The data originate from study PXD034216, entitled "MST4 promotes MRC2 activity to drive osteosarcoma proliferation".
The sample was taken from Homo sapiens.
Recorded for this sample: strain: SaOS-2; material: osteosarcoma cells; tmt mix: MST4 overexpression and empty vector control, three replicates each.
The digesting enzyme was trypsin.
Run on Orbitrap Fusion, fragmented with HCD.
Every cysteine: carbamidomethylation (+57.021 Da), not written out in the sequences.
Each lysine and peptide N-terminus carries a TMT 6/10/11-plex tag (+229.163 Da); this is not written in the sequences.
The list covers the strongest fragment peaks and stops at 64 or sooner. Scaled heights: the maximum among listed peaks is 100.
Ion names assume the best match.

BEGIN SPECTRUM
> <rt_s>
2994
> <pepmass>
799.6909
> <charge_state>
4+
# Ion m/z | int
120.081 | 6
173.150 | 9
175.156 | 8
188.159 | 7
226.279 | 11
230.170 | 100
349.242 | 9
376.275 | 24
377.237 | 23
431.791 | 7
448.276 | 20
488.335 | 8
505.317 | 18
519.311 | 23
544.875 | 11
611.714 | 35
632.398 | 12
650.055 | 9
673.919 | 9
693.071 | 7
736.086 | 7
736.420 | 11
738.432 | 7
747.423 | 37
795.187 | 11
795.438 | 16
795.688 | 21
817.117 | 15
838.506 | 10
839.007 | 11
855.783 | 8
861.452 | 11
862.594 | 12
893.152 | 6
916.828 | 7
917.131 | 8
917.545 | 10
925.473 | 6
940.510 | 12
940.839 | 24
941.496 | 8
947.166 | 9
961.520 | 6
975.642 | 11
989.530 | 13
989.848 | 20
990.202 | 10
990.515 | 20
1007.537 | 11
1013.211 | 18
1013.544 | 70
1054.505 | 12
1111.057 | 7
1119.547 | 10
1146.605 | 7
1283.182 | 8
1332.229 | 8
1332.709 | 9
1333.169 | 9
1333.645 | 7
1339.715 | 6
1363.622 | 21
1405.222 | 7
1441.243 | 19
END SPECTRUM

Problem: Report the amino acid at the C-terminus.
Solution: K, lysine.

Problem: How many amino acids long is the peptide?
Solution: Number of residues: 19.

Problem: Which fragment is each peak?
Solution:
Imm-F: 120.081
tag ion: 230.170
a1: 349.242
y1: 376.275
b1: 377.237
y3²⁺: 431.791
b2: 448.276
y4²⁺: 488.335
y2: 505.317
b3: 519.311
y5²⁺: 544.875
y9³⁺: 611.714
b4: 632.398
y10³⁺: 650.055
y7²⁺: 673.919
y11³⁺: 693.071
y12³⁺: 736.086
y12³⁺ iso1: 736.420
y8²⁺: 738.432
b5: 747.423
precursor-H2O⁴⁺: 795.187
precursor-NH3⁴⁺: 795.438
precursor-NH3⁴⁺ iso1: 795.688
y14³⁺: 817.117
y16³⁺: 893.152
y17³⁺: 916.828
b12²⁺: 925.473
y18³⁺: 940.510
b18³⁺: 940.839
b7: 990.515
b14²⁺: 1054.505
b15²⁺: 1111.057
b8: 1119.547
b10: 1363.622

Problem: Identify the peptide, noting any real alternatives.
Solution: FAALDNEEEDKEEEIIKEK, probability 99%

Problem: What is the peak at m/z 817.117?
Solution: m/z 817.117 is due to y14³⁺, that is, the last 14 residues (NEEEDKEEEIIKEK), charge 3+.

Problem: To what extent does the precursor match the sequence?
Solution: Calculated m/z 799.6915 implies an error of -0.8 ppm.